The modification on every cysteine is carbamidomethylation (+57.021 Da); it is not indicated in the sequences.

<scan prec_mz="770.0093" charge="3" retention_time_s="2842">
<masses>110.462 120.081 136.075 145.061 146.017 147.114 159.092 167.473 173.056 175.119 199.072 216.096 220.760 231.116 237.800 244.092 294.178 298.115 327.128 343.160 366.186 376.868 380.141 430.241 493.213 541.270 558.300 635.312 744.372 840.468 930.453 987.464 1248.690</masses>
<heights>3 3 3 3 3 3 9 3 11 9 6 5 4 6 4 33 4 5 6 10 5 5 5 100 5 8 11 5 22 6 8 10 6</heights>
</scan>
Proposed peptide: DGAVQNSFSEQSAGDAWQPTGR
Confidence: high
Runners-up: none close
Elemental formula: C96H142N30O37 | Calculated mass: 2307.0152 Da | Precursor mass error: -4.0 ppm | Matched intensity: 71% | Backbone bonds with an ion: 8 of 21 | Neutral mass: 2307.006 Da | Order not shown by the fragments: D1-G2, Q5-A13, G14-A16, P19-G21
Labelled peaks:
immonium F: 120.08
a_2: 145.06
immonium W: 159.09
b_2: 173.06
y_1: 175.12
a_3: 216.10
b_3: 244.09
b_4: 343.16
y_4: 430.24
y_5-NH3: 541.27
y_5: 558.30
y_6: 744.37
y_9: 987.46

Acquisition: The origin of the sample is Homo sapiens. The protease used was trypsin. The experiment used HCD for fragmentation.